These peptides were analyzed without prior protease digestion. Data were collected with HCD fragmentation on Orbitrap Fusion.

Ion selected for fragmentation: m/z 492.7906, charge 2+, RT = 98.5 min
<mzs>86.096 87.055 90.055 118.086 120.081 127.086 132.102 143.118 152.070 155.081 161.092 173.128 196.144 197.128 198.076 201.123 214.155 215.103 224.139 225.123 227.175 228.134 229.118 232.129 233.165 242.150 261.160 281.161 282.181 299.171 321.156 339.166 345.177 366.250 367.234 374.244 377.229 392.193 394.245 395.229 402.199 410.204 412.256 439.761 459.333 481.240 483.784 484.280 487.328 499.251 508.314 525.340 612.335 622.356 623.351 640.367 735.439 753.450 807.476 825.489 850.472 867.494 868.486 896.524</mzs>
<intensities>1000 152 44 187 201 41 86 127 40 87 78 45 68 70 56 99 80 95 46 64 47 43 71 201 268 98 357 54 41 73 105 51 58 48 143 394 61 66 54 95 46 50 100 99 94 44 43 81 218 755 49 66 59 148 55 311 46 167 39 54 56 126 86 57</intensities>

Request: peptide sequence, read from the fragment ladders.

Precursor m/z = 492.7906, charge = 2+, neutral mass = 983.567 Da.

b series from the N-terminal end, starting value H+ (1.007):
b2 242.150: +241.143 = a gap that may be L/I + Q (this step gives no order)
b3 299.171: +57.021 = G
b4 412.256: +113.085 = L/I
b5 525.340: +113.084 = L/I
b6 640.367: +115.027 = D
b7 753.450: +113.083 = L/I
b8 867.494: +114.044 = N
Between the last b ion and the whole peptide (MH+ - H2O): 99.07 = V

Reading, N- to C-terminus: (241.143 Da)GLLDLNV (unresolved stretches are given as masses). L = Leu or Ile.

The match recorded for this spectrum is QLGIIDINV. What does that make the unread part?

- QL: calculated 241.143, observed 241.143
Peptide mass: 983.565 Da (calculated).

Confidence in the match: 0.99
Peak assignments: 86.10: L/I immonium, 87.06: N immonium, 118.09: y1, 201.12: int. ID-CO, 214.16: a2, 215.10: y2-NH3, 224.14: b2-H2O, 225.12: b2-NH3, 227.18: int. II, 228.13: int. IN, 229.12: int. ID, 232.13: y2, 242.15: b2, 281.16: b3-H2O, 299.17: b3, 394.25: b4-H2O, 395.23: b4-NH3, 412.26: b4, 483.78: precursor-H2O 2+, 484.28: precursor-NH3 2+, 508.31: b5-NH3, 525.34: b5, 622.36: b6-H2O, 640.37: b6, 735.44: b7-H2O, 753.45: b7, 850.47: b8-NH3, 867.49: b8
Probable second peptide in the scan: FLLLPGPSAA, charge 2, m/z 493.29; its peaks: 90.06: y1, 161.09: y2, 261.16: b2, 345.18: y4, 374.24: b3, 402.20: y5, 487.33: b4, 499.25: y6, 612.34: y7, 825.49: b8, 896.52: b9